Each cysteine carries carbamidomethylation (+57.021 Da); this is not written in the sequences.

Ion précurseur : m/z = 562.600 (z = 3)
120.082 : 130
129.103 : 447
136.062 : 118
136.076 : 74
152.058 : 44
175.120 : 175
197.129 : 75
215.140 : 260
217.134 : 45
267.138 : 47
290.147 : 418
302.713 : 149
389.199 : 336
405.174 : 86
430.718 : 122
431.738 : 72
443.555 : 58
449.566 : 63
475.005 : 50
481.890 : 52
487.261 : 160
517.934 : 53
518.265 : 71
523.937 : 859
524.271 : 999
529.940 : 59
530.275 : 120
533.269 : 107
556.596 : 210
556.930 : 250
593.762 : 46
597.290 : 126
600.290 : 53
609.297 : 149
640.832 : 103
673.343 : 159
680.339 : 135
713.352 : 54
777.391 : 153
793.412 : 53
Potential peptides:
* ELKEDLT(+79.97)PFKDDR [99%]
Mods: phosphorylation on T7; Calculated mass: 1684.7709 Da; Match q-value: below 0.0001; From protein: Isoform 1 of Transmembrane protein 181 (TMEM181, Q9P2C4-1); Residues: 29-41; Protein's organism: Homo sapiens
Identified fragments: imm. F 120.082, y1 175.120, a2 215.140, y4++ 267.138, y2 290.147, y6++ 389.199, y3 405.174, y7-H3PO4++ 430.718, y11+++ 481.890, y8-H3PO4++ 487.261, p-H3PO4+++ 529.940, y4 533.269, p-H2O+++ 556.596, p-H2O+++ 13C 556.930, y9++ 593.762, b5-H2O 597.290, y10-H3PO4++ 609.297, y11-H3PO4++ 673.343, y5 680.339, y6 777.391

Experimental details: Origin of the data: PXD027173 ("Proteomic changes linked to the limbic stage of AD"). Species sampled: Homo sapiens. Postmortem brain regions affected in the limbic stage of Alzheimer's disease (Braak III-IV) were compared with control brains by global proteomics, acetylation stoichiometry and phosphoproteomics. The regions are total hippocampus, CA1, entorhinal cortex and perirhinal cortex. Only 7 runs are deposited here, all from Alzheimer's disease tissue, mostly phosphoproteome runs. Sample conditions: material: brain tissue, perirhinal cortex; clinical group: Alzheimer's disease (Braak stage III-IV); extract: Fe(III)-IMAC phosphopeptide enrichment. The proteins were cleaved with trypsin. Data were collected with HCD fragmentation on Q Exactive HF.